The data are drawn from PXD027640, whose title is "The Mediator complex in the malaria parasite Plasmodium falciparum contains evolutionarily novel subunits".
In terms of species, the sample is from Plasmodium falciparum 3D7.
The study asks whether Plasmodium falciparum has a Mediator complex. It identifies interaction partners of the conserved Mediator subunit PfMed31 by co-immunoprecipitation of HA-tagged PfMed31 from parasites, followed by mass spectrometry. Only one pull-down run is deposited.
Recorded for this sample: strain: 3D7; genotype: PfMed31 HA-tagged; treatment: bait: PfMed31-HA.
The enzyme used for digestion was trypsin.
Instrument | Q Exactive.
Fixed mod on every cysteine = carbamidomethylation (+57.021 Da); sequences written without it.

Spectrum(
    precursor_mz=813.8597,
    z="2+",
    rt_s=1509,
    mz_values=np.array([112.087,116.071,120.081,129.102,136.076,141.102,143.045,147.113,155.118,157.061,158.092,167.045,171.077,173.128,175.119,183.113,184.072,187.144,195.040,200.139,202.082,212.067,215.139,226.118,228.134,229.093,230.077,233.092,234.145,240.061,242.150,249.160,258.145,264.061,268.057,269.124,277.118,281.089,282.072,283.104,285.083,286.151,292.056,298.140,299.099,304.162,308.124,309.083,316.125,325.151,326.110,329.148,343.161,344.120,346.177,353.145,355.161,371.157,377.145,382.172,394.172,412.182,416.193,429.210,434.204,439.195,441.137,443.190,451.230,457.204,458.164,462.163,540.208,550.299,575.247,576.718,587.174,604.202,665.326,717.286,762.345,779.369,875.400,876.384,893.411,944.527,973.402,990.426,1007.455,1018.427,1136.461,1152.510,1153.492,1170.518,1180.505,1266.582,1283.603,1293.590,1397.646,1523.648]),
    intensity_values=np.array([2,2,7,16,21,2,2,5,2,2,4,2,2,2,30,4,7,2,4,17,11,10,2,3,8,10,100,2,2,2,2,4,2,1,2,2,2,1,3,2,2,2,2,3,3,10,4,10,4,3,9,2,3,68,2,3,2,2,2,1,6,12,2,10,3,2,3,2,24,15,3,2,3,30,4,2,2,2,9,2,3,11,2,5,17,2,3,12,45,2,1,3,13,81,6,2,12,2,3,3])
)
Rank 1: NDNIYNNNDVFER
Certainty: 99%
Chemical formula: C68H99N21O26
Theoretical neutral mass: 1625.7070 Da
Share of listed intensity explained: 78%
Bond coverage: 11 of 12
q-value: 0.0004
From protein: Uncharacterized protein (PF3D7_1363600, A0A5K1K954)
Organism: Plasmodium falciparum
Neutral mass: 1625.705 Da
Order taken from the database: N1-D2
Annotation:
230.077	b2
1170.518	y9
344.120	b3
1007.455	y8
175.119	y1
550.299	y4
451.230	y3
136.076	immonium Y
893.411	y7
200.139	int NI-28
457.204	b4
1153.492	y9-17
1283.603	y10
990.426	y8-17
202.082	a2
779.369	y6
212.067	b2-18
229.093	int NN
429.210	a4
304.162	y2
326.110	b3-18
665.326	y5
228.134	int NI
120.081	immonium F
876.384	y7-17
158.092	y1-17
316.125	a3
434.204	y3-17
343.161	int DNI
1397.646	y11
458.164	int NNND
762.345	y6-17
1152.510	y9-18
1266.582	y10-17
439.195	b4-18
277.118	int FE
329.148	int NDV
443.190	int NNDV
112.087	immonium R-17
717.286	b6-17
286.151	y2-18
875.400	y7-18